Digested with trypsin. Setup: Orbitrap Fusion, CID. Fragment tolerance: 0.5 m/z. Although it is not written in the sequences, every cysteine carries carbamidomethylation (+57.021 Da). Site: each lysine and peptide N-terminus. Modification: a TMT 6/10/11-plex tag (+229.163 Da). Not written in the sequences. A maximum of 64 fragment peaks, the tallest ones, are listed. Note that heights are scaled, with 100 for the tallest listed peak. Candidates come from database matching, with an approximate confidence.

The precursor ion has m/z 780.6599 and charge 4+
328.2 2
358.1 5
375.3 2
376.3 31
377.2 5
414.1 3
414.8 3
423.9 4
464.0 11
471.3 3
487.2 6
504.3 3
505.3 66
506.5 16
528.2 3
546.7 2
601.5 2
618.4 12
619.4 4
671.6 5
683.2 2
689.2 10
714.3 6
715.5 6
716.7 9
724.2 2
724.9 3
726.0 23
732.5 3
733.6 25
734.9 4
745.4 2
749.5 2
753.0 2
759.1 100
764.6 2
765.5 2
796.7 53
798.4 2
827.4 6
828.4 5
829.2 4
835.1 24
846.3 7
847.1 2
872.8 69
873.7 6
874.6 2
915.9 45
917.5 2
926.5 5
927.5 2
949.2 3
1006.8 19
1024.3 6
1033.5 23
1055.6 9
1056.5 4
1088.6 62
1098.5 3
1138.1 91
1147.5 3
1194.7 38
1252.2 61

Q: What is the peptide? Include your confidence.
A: QENILVEPDTDEQRDYVIDLEK
Conf.: 99%
Next best: none

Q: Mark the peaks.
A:
y1: 376.3
y1 13C: 377.2
y5^2: 423.9
b6^2: 464.0
b2: 487.2
y2: 505.3
y3: 618.4
y3 13C: 619.4
y15^3: 689.2
b4: 714.3
b11-H2O^2 or y4: 733.6
b5: 827.4
b6: 926.5
b6 13C: 927.5
b14^2: 949.2
b15^2: 1006.8
y15^2: 1033.5
b7: 1055.6
b7 13C: 1056.5